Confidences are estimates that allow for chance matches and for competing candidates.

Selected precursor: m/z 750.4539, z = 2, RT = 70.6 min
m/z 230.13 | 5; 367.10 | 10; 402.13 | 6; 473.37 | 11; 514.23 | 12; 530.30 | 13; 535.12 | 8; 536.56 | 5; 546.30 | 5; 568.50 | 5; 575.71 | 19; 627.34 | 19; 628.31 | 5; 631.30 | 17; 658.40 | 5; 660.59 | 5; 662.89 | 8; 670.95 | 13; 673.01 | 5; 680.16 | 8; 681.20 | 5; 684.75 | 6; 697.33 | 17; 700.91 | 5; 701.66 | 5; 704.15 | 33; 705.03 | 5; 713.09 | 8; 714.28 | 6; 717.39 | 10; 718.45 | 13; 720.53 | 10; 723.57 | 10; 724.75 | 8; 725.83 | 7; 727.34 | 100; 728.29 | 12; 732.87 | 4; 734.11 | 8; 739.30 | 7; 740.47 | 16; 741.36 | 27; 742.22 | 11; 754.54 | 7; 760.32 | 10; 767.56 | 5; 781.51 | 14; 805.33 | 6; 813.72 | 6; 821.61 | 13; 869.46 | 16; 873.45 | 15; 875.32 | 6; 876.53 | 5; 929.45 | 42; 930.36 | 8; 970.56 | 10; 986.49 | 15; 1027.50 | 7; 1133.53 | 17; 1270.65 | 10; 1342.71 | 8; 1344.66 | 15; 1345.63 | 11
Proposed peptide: [TMT6plex]-HFLIETGPK[TMT6plex]
How sure: very high, 99%
Modifications: a TMT 6/10/11-plex tag on the N-terminus and a TMT 6/10/11-plex tag on K9 | Elemental formula: C65[13C]8H116N14[15N]2O17 | Explained intensity: 29% | Cleavages seen: 7 of 8 | Protein match: Tensin-2 (TNS2, Q63HR2) | Organism: Homo sapiens | Observed mass: 1498.893 Da | Order taken from the database: P8-K9
Annotated peaks: 367.10 (b1), 473.37 (y2), 514.23 (b2), 530.30 (y3), 627.34 (b3), 628.31 (b3 13C), 631.30 (y4), 740.47 (b4), 741.36 (p-H2O 2+), 760.32 (y5), 869.46 (b5), 873.45 (y6), 970.56 (b6), 986.49 (y7), 1027.50 (b7), 1133.53 (y8)

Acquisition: The sample under study is from Homo sapiens. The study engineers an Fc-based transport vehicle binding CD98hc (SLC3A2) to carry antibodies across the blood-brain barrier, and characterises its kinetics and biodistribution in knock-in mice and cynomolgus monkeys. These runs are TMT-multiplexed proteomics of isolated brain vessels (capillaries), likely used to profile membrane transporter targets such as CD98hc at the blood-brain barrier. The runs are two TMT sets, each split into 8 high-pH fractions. Brain capillaries lysed in DDM buffer, sonicated, reduced/alkylated, TCA-precipitated, LysC/trypsin digested, TMT 10-plex labelled, pooled, high-pH reversed-phase fractionated into 8 fractions; LC-MS2/MS3 on Orbitrap Fusion. Cleavage enzyme: trypsin. Fragmentation was carried out by CID, with Orbitrap Fusion as the instrument. MS2 resolution: low (0.5 m/z tolerance).